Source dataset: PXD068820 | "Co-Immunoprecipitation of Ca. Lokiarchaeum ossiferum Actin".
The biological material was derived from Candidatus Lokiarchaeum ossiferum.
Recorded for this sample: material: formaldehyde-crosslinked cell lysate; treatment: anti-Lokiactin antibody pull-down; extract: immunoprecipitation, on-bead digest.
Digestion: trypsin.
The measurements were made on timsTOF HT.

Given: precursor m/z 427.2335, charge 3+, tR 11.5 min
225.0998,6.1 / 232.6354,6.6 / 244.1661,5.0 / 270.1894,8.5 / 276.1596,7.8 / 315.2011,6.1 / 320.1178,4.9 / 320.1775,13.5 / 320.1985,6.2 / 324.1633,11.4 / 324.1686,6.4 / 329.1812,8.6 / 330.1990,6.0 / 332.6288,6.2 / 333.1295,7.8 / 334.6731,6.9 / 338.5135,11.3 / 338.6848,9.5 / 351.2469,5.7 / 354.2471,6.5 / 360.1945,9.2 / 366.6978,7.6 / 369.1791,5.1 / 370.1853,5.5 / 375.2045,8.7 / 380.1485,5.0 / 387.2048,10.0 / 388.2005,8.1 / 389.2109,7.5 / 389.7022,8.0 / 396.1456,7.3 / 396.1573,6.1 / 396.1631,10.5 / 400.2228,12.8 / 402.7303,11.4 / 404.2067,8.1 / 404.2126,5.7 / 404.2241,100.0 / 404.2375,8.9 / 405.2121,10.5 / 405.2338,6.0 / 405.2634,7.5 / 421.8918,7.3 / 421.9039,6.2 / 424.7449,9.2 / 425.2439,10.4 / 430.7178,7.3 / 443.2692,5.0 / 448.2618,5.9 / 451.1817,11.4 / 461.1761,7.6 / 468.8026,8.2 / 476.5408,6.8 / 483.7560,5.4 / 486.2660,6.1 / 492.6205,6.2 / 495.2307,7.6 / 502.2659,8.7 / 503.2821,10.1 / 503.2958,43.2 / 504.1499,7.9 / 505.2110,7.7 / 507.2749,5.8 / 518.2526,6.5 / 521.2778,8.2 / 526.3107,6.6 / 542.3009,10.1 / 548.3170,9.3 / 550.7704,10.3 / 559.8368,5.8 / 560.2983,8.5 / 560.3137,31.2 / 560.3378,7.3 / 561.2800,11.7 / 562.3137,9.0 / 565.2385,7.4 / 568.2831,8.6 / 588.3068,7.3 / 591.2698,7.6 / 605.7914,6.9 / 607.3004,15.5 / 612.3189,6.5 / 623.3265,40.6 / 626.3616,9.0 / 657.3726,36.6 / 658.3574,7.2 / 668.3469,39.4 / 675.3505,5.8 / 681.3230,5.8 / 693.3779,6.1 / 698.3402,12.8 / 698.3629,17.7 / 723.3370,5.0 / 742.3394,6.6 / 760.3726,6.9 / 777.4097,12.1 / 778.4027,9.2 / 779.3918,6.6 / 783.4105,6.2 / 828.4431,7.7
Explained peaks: 315.20 b3+; 320.18 y7-H2O++; 324.17 int VSH; 329.18 y7++; 387.20 y4-NH3+; 389.21 b8++; 396.16 int SHGN; 404.22 y4+; 486.27 y5-NH3+; 503.30 y5+; 518.25 y11-NH3++; 542.30 y6-H2O+; 560.31 y6+; 623.33 b6+; 657.37 y7+; 760.37 b8-NH3+; 777.41 b8+; 828.44 y9+
Hits: {"KVSHGNPGVGATR": "firm"}
Elemental formula: C53H90N20O17 | Monoisotopic mass: 1278.6793 Da | Precursor mass error: -0.5 ppm | Bonds covered: 6 of 12 | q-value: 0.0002 | Protein's organism: Candidatus Lokiarchaeum | Residues whose order the peaks leave open: K1-S3, G5-N6, G10-R13